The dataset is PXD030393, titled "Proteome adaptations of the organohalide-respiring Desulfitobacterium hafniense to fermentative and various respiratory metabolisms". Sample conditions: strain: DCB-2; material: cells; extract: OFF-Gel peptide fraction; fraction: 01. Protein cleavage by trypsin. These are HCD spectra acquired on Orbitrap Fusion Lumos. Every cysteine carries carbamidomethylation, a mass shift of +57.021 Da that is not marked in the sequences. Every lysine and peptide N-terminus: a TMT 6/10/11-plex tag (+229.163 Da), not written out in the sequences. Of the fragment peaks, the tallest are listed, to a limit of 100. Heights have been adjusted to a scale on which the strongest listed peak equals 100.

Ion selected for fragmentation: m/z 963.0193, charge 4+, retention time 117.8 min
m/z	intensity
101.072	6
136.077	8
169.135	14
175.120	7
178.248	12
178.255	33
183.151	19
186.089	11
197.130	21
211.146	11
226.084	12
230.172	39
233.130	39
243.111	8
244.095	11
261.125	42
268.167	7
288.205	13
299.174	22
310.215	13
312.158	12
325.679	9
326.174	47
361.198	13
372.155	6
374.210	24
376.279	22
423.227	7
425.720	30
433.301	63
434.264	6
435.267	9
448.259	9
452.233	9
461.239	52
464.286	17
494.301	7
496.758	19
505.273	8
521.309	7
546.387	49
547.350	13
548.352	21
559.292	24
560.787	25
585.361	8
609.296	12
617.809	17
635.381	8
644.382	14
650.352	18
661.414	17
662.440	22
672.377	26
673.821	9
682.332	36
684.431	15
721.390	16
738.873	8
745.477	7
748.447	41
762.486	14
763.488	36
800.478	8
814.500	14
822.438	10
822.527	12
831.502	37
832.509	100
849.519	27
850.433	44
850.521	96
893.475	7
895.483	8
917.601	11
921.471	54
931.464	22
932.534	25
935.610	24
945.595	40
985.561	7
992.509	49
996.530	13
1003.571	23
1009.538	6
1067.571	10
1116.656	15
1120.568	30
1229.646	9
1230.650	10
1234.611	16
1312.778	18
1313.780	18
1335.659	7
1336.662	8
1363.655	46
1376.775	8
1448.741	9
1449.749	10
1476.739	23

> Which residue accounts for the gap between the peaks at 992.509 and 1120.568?
The step is 128.059; glutamine (Q) has residue mass 128.059 and matches it.

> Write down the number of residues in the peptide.
32 residues.

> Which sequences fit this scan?
PHGEAEAAQNEIPYLGQLPIDPVLATM[+15.9949]SDLGK
Estimated confidence: 99%
Also possible: none found

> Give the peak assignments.
- 101.072: immonium Q
- 136.077: immonium Y
- 230.172: intact tag
- 299.174: internal LGQ
- 310.215: internal PVL
- 312.158: internal DPV
- 325.679: b4++
- 326.174: internal PID
- 361.198: b5++
- 372.155: internal QNE
- 374.210: internal IPY
- 376.279: y1+
- 423.227: internal PIDP
- 425.720: b6++
- 433.301: y2+
- 452.233: b7-H2O++
- 461.239: b7++
- 464.286: b2+
- 496.758: b8++
- 521.309: b3+
- 546.387: y3+
- 559.292: internal PYLGQ
- 560.787: b9++
- 609.296: b10-NH3++
- 617.809: b10++
- 635.381: internal PIDPVL
- 644.382: y4-NH3+
- 650.352: b4+
- 661.414: y4+
- 672.377: internal PYLGQL
- 673.821: b11-NH3++
- 682.332: b11++
- 721.390: b5+
- 738.873: b12++
- 748.447: y5+
- 822.438: a6+
- 850.433: b6+
- 893.475: a7+
- 895.483: y6+
- 921.471: b7+
- 932.534: y7-CH4SO+
- 992.509: b8+
- 996.530: y7+
- 1003.571: y8-CH4SO+
- 1067.571: y8+
- 1116.656: y9-CH4SO+
- 1120.568: b9+
- 1234.611: b10+
- 1312.778: y11-CH4SO+
- 1313.780: y11-CH4SO+ 13C
- 1335.659: a11+
- 1336.662: a11+ 13C
- 1363.655: b11+
- 1376.775: y11+
- 1448.741: a12+
- 1449.749: a12+ 13C
- 1476.739: b12+